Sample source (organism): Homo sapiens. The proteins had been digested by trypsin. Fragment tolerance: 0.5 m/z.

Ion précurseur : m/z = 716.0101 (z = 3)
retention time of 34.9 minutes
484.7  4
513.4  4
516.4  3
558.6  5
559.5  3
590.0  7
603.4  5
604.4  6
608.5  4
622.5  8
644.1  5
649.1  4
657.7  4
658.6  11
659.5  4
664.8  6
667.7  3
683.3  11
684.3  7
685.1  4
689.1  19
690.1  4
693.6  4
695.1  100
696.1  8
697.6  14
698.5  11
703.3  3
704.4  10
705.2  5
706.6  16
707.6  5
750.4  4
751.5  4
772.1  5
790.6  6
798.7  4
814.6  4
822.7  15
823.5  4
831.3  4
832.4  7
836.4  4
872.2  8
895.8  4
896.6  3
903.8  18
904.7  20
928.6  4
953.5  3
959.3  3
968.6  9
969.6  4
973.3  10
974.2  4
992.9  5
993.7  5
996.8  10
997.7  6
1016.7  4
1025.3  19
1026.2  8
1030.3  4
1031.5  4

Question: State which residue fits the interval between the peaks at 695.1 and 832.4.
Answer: The spacing comes out at 137.3. That corresponds to histidine (H), residue mass 137.1.

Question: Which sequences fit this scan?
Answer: PGGQYTNLHFQAHSM(ox)GLGSK
Assignment confidence: confident, 98%

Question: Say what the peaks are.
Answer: y6 608.5, y7 +S 695.1, y8 +H 832.4, y10 +QA 1031.5, y12++ +HF 658.6, y15++ +TNL 822.7, y18++ +GQY 996.8, y19++ +G 1025.3, b6 604.4, b9 +NLH 968.6, b16++ 872.2, y16++ or y9 903.8, y7 13C 696.1, b9 13C 969.6

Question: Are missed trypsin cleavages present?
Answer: Zero.

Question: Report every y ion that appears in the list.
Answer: y6, y7, y8, y10, y12, y15, y18 and y19.

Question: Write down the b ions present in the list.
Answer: b6, b9 and b16.

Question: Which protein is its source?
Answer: Pyruvate carboxylase, mitochondrial (PC, P11498), residues 867 to 886.